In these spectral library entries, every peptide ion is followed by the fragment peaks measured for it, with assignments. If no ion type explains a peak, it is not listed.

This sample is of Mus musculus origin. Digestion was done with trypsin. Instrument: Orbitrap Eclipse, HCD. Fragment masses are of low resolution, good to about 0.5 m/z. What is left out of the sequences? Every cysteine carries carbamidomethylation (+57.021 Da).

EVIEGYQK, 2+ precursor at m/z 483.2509
737.53 <100> (y6)
624.34 <93> (y5)
495.31 <72> (y4)
201.19 <71> (a2)
258.13 <21> (y2-NH3)
229.18 <20> (b2)
275.16 <16> (y2)
211.09 <14> (b2-H2O)
324.23 <14> (b3-H2O)
369.23 <11> (y6^2)
257.13 <11> (y2-H2O)
496.31 <6> (y4 iso1)
625.35 <5> (y5 iso1)
719.48 <4> (y6-H2O)
Reliability: 0.99